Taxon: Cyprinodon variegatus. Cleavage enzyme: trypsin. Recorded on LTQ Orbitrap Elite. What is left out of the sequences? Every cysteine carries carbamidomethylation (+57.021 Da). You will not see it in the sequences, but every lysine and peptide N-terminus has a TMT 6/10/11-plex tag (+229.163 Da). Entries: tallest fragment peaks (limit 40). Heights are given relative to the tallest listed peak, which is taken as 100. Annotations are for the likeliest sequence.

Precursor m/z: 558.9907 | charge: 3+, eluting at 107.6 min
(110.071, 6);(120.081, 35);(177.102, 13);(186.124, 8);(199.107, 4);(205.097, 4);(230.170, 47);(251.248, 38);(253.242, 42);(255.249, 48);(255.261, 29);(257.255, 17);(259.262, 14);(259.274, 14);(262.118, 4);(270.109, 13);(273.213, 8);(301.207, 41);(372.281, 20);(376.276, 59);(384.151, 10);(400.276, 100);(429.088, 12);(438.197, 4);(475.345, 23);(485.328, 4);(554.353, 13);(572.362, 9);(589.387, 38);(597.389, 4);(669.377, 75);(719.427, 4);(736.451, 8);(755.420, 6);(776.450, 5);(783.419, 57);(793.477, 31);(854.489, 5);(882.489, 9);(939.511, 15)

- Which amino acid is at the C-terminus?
  K = lysine.

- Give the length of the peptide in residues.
  12 amino acid residues.

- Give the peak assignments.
  y1 +K 376.276; y2 +V 475.345; y3 +N 589.387; y4 +F 736.451; y5 +G 793.477; b1 +A 301.207; b2 +V 400.276; b4 +PG 554.353; b5 +D 669.377; b6 +N 783.419; b7 +V 882.489; b8 +G 939.511; y3-NH3 572.362; y4-NH3 719.427; y5-NH3 776.450; a1 273.213; a2 372.281; a6 755.420; a7 854.489; int(GF-CO) 177.102; int(GF) 205.097; int(FN) 262.118; int(PGD) 270.109; int(PGDN) 384.151; immonium F 120.081; whole tag 230.170

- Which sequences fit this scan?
  AVPGDNVGFNVK
ID confidence: very strong

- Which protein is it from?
  Elongation factor 1-alpha (A0A3Q2DBM8), residues 302 to 313; the same sequence is also encoded elsewhere (other genes: 1).